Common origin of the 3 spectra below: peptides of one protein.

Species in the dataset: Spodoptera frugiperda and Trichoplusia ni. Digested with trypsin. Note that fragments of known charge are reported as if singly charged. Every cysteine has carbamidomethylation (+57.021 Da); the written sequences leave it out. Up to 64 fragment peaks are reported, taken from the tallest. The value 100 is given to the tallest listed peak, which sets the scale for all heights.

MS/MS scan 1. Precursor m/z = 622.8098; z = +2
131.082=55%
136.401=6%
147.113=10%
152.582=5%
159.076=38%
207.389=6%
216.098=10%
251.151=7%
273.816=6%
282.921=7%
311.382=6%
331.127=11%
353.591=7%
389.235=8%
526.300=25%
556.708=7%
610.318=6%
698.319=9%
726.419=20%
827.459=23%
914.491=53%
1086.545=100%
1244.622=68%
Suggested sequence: SAGDSTSLHLEK
How sure: secure, 99%
Peak labels: 131.082 -> a2, 147.113 -> y1, 159.076 -> b2, 216.098 -> b3, 251.151 -> LH internal, 331.127 -> b4, 389.235 -> y3, 526.300 -> y4, 726.419 -> y6, 827.459 -> y7, 914.491 -> y8, 1086.545 -> y10, 1244.622 -> parent

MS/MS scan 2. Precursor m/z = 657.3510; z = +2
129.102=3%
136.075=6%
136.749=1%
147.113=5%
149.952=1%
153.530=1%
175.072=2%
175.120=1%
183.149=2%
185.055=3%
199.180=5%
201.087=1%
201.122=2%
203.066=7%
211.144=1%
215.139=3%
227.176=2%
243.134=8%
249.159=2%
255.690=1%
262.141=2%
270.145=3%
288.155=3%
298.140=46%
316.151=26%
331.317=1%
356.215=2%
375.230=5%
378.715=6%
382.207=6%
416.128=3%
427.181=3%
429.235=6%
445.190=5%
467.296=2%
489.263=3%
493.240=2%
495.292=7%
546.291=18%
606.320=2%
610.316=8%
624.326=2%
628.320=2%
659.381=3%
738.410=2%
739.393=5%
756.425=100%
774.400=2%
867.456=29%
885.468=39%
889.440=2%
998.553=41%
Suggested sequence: DSIIEPIGNIDK
How sure: secure, 99%
Peak labels: 129.102 -> y1-H2O, 147.113 -> y1, 175.072 -> a2, 183.149 -> PI-CO internal, 185.055 -> b2-H2O, 199.180 -> II-CO internal, 201.122 -> SI internal, 203.066 -> b2, 211.144 -> PI internal, 215.139 -> IE-CO internal, 227.176 -> II internal, 243.134 -> IE internal, 262.141 -> y2, 288.155 -> a3, 298.140 -> b3-H2O, 316.151 -> b3, 375.230 -> y3, 378.715 -> y7^2, 382.207 -> PIGN internal, 429.235 -> b4, 489.263 -> y4, 495.292 -> PIGNI internal, 546.291 -> y5, 610.316 -> PIGNID internal, 659.381 -> y6, 738.410 -> y7-H2O, 739.393 -> y7-NH3, 756.425 -> y7, 867.456 -> y8-H2O, 885.468 -> y8, 998.553 -> y9

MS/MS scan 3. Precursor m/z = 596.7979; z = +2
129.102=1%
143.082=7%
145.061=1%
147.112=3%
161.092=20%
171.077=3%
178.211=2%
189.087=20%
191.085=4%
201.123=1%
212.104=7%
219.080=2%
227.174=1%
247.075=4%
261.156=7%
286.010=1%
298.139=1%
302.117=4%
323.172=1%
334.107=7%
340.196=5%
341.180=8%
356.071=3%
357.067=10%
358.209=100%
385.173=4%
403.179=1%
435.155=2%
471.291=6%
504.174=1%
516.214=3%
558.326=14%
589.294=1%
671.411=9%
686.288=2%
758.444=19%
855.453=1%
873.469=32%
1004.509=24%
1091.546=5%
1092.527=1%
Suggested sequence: TSMDSLSIPNK
How sure: secure, 99%
Peak labels: 129.102 -> y1-H2O, 147.112 -> y1, 161.092 -> a2, 171.077 -> b2-H2O, 189.087 -> b2, 191.085 -> SM-CO internal, 201.123 -> SL internal, 212.104 -> PN internal, 219.080 -> SM internal, 247.075 -> MD internal, 261.156 -> y2, 302.117 -> b3-H2O, 334.107 -> SMD internal, 340.196 -> y3-H2O, 341.180 -> y3-NH3, 358.209 -> y3, 435.155 -> b4, 471.291 -> y4, 504.174 -> b5-H2O, 558.326 -> y5, 671.411 -> y6, 758.444 -> y7, 855.453 -> y8-H2O, 873.469 -> y8, 1004.509 -> y9, 1091.546 -> y10

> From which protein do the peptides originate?
DNA ligase 1 isoform X1 (LOC113501346, A0A7E5WDK9, Trichoplusia ni).

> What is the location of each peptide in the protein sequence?
DSIIEPIGNIDK (368-379), TSMDSLSIPNK (401-411), SAGDSTSLHLEK (941-952).

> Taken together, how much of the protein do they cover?
35 of the 977 residues, or 4%.